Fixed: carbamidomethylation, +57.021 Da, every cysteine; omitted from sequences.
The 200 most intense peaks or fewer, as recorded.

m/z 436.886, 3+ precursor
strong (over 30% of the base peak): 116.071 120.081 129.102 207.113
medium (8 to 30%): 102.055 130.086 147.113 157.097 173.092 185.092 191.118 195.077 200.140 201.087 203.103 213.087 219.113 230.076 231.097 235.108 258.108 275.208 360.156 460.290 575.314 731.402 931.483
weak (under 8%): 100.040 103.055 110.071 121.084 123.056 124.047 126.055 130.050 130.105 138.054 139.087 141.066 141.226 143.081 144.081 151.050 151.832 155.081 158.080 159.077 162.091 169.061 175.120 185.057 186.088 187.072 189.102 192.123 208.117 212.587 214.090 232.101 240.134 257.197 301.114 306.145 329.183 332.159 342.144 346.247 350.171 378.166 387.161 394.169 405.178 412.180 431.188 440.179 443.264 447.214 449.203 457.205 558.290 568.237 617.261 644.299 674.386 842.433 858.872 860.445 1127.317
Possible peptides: {"(ac)-TSFAEGVDNAKK": "85%"}
Modified residues: acetylation on the N-terminus | Molecular formula: C56H89N15O21 | Theoretical neutral mass: 1307.6357 Da | Explained intensity: 84% | Bond coverage: 10 of 11 | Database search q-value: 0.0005 | Organism: Cupriavidus necator | Neutral mass: 1307.636 Da | Stretches of unproven order: T1-S2
Labelled peaks: 102.055 imm E, 116.071 a1, 120.081 imm F, 121.084 imm F iso1, 129.102 y1-18, 130.086 y1-17, 130.105 y1-18 iso1, 147.113 y1, 157.097 int. GV, 159.077 int. EG-28, 169.061 int. EG-18, 173.092 int. AE-28, 186.088 int. NA, 187.072 int. EG, 191.118 int. FA-28, 192.123 int. FA-28 iso1, 200.140 int. AK, 201.087 int. AE, 203.103 a2, 207.113 int. SF-28, 208.117 int. SF-28 iso1, 213.087 b2-18, 214.090 b2-18 iso1, 219.113 int. FA, 230.076 int. DN, 231.097 b2, 232.101 b2 iso1, 235.108 int. SF, 257.197 y2-18, 258.108 int. AEG, 275.208 y2, 301.114 int. DNA, 306.145 int. SFA, 329.183 y6-17^2, 346.247 y3, 350.171 a3, 360.156 b3-18, 378.166 b3, 405.178 int. FAEG, 431.188 b4-18, 443.264 y4-17, 449.203 b4, 460.290 y4, 558.290 y5-17, 575.314 y5, 617.261 b6-18, 674.386 y6, 731.402 y7, 842.433 y8-18, 860.445 y8, 931.483 y9

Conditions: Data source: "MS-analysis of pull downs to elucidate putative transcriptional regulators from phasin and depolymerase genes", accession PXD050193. The sample originates from Cupriavidus necator H16. Recorded for this sample: strain: Re2058/pCB113 (derived from H16); material: promoter pull-down eluate from crude protein extract; medium: mineral salts medium with canola oil and urea; treatment: promoter DNA pull-down. The proteins were cleaved with trypsin. The instrument in this experiment was Q Exactive HF. Processing: isotope clusters collapsed and converted to charge 1; other peaks left as measured.